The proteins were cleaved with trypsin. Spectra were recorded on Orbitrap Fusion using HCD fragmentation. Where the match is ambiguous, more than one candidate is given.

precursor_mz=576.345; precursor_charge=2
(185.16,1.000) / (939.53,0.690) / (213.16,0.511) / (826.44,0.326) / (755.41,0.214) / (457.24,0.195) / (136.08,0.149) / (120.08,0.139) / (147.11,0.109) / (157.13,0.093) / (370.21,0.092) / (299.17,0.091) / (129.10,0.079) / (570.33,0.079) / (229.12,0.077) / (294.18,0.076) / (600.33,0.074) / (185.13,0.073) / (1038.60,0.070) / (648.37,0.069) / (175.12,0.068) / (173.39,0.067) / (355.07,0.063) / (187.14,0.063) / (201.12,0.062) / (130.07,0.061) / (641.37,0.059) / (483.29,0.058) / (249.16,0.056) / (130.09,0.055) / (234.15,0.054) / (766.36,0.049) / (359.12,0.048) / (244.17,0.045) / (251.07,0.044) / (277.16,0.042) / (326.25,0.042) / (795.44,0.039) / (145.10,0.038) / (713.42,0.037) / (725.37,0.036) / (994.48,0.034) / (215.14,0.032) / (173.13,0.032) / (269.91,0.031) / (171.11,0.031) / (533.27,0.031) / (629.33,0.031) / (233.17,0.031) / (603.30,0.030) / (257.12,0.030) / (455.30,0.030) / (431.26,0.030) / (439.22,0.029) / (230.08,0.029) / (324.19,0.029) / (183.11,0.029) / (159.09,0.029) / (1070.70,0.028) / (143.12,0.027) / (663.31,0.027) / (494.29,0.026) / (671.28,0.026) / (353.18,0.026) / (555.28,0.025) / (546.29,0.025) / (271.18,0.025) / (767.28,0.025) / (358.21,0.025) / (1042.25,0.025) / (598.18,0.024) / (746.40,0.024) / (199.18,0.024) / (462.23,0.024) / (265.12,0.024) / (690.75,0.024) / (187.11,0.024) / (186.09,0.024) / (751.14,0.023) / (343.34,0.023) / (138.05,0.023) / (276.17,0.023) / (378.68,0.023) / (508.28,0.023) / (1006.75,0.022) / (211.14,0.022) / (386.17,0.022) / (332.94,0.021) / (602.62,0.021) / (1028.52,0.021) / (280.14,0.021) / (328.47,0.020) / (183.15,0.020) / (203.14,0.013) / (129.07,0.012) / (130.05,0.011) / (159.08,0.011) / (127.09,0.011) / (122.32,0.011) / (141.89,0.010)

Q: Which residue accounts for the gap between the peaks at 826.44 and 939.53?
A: It works out to 113.09, which fits leucine or isoleucine (L/I) (residue mass 113.08).

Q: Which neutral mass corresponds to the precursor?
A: 1150.675 Da [(m/z − 1.00728) × 2].

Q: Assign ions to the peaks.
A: 185.16 a2, 939.53 y8, 213.16 b2, 826.44 y7, 755.41 y6, 457.24 y3, 136.08 immonium Y, 120.08 immonium F, 147.11 y1, 157.13 internal-LA-CO, 370.21 internal-LANA, 299.17 internal-LAN, 129.10 y1-H2O, 570.33 y4, 294.18 y2, 185.13 internal-LA, 641.37 y5, 130.09 y1-NH3, 277.16 y2-NH3, 326.25 b3, 257.12 internal-ANA, 494.29 b5-NH3, 462.23 internal-NALY, 186.09 internal-AN, 276.17 y2-H2O

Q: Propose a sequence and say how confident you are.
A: VLLANALYFK (confident)

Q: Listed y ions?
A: y1, y2, y3, y4, y5, y6, y7 and y8.

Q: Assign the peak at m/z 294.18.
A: m/z 294.18: y2, the last 2 residues (FK), charge 1+.

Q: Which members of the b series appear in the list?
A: b2 and b3.

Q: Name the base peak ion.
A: m/z: 185.16 | Ion: a2 | Description: the first 2 residues (VL), charge 1+, minus CO